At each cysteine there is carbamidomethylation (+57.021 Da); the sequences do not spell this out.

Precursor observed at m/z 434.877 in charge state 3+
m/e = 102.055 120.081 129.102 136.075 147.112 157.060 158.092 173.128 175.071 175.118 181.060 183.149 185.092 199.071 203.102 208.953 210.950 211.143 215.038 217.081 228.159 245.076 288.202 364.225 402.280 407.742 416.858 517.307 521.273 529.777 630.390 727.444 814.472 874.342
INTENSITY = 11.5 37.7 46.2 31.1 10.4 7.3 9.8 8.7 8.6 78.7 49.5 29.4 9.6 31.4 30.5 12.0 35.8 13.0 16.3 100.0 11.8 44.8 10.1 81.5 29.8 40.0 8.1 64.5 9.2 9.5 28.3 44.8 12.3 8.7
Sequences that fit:
1. DEEDSPIDKVR (prob. 99%)
Chemical formula: C53H87N15O23 | Theoretical neutral mass: 1301.6099 Da | Intensity explained: 62% | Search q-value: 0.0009 | Source protein: Calsyntenin-2 (CLSTN2, A0A2B4S5H8) | Measured neutral mass: 1301.609 Da | Order taken from the database: D1-E2, E3-D4, K9-V10
Annotated peaks:
ion	m/z
a2	217.08
y6(2+)	364.23
y1	175.12
y4	517.31
b2	245.08
y6	727.44
y7(2+)	407.74
y3	402.28
internal-PI-28	183.15
y5	630.39
internal-PI	211.14
y7	814.47
E immonium	102.06
y1-17	158.09
internal-SP	185.09
y9(2+)	529.78

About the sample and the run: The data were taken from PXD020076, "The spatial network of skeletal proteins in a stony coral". The sample analysed here came from Stylophora pistillata. Sample conditions: material: skeleton (cleaned skeletal powder); treatment: BS3 cross-linking; extract: EDTA-soluble skeletal organic matrix. Digestion protease: trypsin. The data come from Q Exactive HF.